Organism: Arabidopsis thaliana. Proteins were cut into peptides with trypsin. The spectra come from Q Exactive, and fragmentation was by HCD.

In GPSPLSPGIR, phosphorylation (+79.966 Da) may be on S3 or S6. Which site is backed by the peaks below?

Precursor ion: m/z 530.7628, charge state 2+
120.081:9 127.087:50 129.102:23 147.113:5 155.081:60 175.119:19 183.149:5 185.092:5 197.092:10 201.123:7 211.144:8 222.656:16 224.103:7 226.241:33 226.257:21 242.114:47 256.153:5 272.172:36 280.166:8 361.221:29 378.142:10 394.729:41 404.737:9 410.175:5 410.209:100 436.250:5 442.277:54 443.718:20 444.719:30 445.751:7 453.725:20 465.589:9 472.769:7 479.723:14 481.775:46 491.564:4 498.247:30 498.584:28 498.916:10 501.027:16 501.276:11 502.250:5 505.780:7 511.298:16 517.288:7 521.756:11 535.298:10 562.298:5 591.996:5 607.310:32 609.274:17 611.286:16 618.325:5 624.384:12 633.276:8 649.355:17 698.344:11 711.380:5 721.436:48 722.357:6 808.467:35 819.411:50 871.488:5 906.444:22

Localization to S6 is in line with b3 at 242.114, y7++ at 410.209 and y7 at 819.411; localization to S3 is not. The modification lies on S6, hence GPSPLS[Phospho]PGIR.

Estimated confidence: 0.99
Ion assignments:
175.119: y1
442.277: y4
609.274: y5
722.357: y6
819.411: y7
410.209: y7++
906.444: y8
453.725: y8++
502.250: y9++
155.081: b2
242.114: b3
511.298: y5-H3PO4
256.153: y5-H3PO4++
624.384: y6-H3PO4
721.436: y7-H3PO4
361.221: y7-H3PO4++
808.467: y8-H3PO4
404.737: y8-H3PO4++
444.719: y8-H2O++
224.103: b3-H2O
618.325: b7-H3PO4
127.087: a2
481.775: precursor-H3PO4++
521.756: precursor-H2O++
183.149: int(PL-CO)
185.092: int(PS)
211.144: int(PL)
378.142: int(PLS[Phospho])